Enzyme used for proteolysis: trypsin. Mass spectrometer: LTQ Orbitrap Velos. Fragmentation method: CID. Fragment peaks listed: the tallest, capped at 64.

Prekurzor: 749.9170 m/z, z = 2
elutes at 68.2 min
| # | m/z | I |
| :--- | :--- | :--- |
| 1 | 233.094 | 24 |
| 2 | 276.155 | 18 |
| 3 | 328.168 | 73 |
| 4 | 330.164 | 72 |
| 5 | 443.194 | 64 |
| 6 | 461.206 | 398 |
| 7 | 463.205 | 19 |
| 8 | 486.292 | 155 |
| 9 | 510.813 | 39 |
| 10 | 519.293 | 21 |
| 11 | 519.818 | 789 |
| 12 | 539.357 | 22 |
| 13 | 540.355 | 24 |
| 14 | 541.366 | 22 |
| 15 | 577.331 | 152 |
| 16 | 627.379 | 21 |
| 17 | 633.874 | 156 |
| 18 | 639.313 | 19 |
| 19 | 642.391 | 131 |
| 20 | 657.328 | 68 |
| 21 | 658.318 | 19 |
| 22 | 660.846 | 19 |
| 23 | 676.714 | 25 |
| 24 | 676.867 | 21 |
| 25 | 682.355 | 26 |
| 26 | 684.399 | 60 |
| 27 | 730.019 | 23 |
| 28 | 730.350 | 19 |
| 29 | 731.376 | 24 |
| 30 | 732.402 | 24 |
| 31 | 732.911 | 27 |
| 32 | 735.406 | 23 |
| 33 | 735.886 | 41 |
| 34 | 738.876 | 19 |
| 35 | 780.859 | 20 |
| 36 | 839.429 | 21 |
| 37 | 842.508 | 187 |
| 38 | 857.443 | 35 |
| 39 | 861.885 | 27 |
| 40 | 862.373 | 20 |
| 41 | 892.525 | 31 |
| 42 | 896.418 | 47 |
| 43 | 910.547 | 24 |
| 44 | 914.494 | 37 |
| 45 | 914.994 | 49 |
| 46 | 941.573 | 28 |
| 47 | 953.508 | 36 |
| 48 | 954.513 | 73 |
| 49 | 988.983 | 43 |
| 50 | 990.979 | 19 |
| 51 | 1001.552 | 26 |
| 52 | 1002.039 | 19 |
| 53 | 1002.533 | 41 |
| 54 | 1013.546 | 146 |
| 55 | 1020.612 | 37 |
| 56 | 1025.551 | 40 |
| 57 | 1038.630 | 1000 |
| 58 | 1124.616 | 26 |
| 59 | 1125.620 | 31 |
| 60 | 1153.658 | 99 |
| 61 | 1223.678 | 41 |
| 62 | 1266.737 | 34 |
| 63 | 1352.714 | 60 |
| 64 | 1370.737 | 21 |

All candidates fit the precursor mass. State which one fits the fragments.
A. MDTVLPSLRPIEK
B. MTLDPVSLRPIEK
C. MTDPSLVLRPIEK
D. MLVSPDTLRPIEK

B
Matched b and y ion counts: 11 for A, 20 for B, 12 for C and 9 for D.

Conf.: 0.99
Assignments: 1038.630 is y9+, 519.818 is y9++, 461.206 is b4+, 842.508 is y7+, 633.874 is y11++, 486.292 is y4+, 577.331 is y10++, 1013.546 is b9+, 642.391 is y5+, 1153.658 is y10+, 328.168 is b3-H2O+, 330.164 is internal TLD, 657.328 is b6+, 443.194 is b4-H2O+, 684.399 is y12++, 1352.714 is b12+, 1223.678 is b11+, 510.813 is y9-H2O++, 1020.612 is y9-H2O+, 857.443 is b8+, 1266.737 is y11+, 941.573 is y8+, 233.094 is b2+, 839.429 is b8-H2O+, 676.867 is b12++, 639.313 is b6-H2O+, 276.155 is y2+